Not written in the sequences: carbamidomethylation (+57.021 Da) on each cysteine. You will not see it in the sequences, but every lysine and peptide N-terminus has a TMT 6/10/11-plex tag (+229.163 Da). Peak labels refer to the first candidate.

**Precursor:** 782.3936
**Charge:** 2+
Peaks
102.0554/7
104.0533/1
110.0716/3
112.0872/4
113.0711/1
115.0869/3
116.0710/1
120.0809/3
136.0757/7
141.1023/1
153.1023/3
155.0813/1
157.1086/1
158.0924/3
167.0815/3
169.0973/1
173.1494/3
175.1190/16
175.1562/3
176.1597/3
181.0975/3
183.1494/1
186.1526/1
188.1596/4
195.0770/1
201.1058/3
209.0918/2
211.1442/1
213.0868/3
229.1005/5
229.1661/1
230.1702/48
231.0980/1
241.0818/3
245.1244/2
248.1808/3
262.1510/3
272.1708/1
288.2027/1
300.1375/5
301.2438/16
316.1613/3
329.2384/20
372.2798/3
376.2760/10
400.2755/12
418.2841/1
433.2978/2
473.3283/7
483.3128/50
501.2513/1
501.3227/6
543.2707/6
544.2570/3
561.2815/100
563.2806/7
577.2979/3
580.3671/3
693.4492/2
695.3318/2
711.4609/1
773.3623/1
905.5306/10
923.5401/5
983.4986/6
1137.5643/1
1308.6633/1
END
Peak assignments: 175.1190 y1 | 262.1510 y2 | 561.2815 y5 | 773.3623 y7 | 983.4986 y9 | 329.2384 b1 | 400.2755 b2 | 157.1086 y1-H2O | 158.0924 y1-NH3 | 245.1244 y2-NH3 | 316.1613 y3-NH3 | 543.2707 y5-H2O | 544.2570 y5-NH3 | 1137.5643 y11-H3PO4 | 483.3128 b3-H3PO4 | 563.2806 b3-H2O | 580.3671 b4-H3PO4 | 693.4492 b5-H3PO4 | 905.5306 b7-H3PO4 | 301.2438 a1 | 372.2798 a2 | 183.1494 PL-CO internal | 201.1058 PM-CO internal | 211.1442 PL internal | 213.0868 PD internal | 229.1005 PM internal | 300.1375 PMA internal | 104.0533 immonium M | 112.0872 immonium R-NH3 | 230.1702 whole tag
Leading candidate: VAT(ph)PLPDPMASR [0.99]
Chemical formula: C62[13C]4H112N16[15N]O22PS | Monoisotopic mass: 1562.7731 Da | Precursor error: -0.3 ppm | Bonds covered: 7 of 11 | Species: Homo sapiens | Neutral mass: 1562.773 Da | Order taken from the database: P4-L5, P6-D7, P8-A10

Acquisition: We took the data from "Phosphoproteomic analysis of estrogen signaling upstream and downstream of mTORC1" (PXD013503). The origin of the sample is Homo sapiens. The sample: strain: MCF-7; material: cells; mixed conditions: estrogen; estrogen plus rapamycin. Instrument = Q Exactive.